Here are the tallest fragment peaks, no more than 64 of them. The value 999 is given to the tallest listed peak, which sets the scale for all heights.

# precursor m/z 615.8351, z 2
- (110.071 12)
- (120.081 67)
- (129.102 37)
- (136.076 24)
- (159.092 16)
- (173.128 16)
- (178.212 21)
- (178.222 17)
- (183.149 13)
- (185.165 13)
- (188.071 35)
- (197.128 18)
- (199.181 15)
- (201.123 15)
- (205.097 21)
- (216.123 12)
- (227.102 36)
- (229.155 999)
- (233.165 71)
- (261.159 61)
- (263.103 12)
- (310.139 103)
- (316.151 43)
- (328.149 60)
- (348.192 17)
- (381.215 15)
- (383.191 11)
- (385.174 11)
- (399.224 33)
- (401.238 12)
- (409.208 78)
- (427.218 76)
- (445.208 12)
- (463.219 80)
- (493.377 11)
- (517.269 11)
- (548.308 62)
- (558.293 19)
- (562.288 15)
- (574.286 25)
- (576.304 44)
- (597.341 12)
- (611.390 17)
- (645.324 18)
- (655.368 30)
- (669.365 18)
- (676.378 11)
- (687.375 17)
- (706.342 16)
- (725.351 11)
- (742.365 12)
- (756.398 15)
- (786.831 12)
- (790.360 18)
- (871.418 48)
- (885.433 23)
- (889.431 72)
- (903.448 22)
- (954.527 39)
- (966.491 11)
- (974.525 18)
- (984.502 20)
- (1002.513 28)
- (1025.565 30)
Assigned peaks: 120.081 = F immonium, 173.128 = internal LS-CO, 197.128 = internal VP, 201.123 = internal LS, 227.102 = internal PE, 229.155 = y2, 233.165 = a2, 261.159 = b2, 310.139 = internal PET-H2O, 316.151 = internal LSD, 328.149 = internal PET, 348.192 = b3, 427.218 = internal PETV, 445.208 = b4-H2O, 463.219 = b4, 548.308 = a5, 558.293 = b5-H2O, 576.304 = b5, 655.368 = y6, 885.433 = b8-H2O, 903.448 = b8, 974.525 = a9, 984.502 = b9-H2O, 1002.513 = b9
Peptide: FLSDIPETVPL - secure
Formula: C58H91N11O18; Monoisotopic mass: 1229.6544 Da; Error: +1.0 ppm; Intensity explained: 70%; Backbone bonds with an ion: 6 of 10; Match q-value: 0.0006; Taxon: Homo sapiens; Precursor neutral mass: 1229.656 Da; Order not shown by the fragments: F1-L2, P6-T8, P10-L11

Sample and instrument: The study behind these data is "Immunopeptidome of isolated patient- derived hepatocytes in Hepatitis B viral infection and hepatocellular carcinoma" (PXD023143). The sample comes from Homo sapiens. Conditions of this sample: extract: HLA-I bound peptides (immunoprecipitation). The analysis was done without digesting the sample with a protease. The fragmentation method was HCD, and the measurements were made on Orbitrap Fusion Lumos.